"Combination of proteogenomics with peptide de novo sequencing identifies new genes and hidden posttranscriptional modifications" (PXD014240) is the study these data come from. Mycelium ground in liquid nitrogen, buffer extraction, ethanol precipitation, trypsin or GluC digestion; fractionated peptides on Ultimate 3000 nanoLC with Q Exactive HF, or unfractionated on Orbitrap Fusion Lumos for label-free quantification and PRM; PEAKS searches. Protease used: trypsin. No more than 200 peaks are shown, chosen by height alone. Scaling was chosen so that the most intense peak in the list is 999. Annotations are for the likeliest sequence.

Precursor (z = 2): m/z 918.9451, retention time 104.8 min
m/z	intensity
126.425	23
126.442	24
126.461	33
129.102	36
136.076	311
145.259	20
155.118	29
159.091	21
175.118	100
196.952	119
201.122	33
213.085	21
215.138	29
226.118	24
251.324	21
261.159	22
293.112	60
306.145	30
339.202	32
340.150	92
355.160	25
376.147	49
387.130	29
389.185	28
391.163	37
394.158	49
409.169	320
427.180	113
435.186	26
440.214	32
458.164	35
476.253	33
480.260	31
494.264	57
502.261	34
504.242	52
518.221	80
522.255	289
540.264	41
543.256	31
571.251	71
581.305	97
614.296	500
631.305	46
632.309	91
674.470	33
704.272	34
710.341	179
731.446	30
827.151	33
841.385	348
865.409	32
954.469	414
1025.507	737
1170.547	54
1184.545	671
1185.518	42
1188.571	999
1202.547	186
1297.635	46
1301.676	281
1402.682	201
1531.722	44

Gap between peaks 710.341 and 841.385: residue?
The gap comes to 131.044. The residue that fits is methionine (M), residue mass 131.040.

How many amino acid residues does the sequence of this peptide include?
16 residues in total.

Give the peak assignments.
y_1 +R: 175.118
y_4 +AFS: 480.260
y_5 +T: 581.305
y_6 +E: 710.341
y_7 +M: 841.385
y_8 +L: 954.469
y_9 +A: 1025.507
y_10 +Y: 1188.571
y_12 +TL: 1402.682
b_3 +AAY: 306.145
b_4 +E: 435.186
y_10-H2O: 1170.547
b_5-H2O: 518.221
b_6-H2O: 631.305
b_8-H2O: 865.409
int(TL): 215.138
int(YE): 293.112
int(YET-H2O): 376.147
int(YET): 394.158
immonium Y: 136.076

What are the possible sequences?
AAYETLYALMETAFSR
Reliability: 99%

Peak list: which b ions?
b3 and b4.

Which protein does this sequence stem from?
TATA-binding protein interacting (TIP20) domain-containing protein (SMACR_07972, A0A8S8ZMD9), residues 1188 to 1203.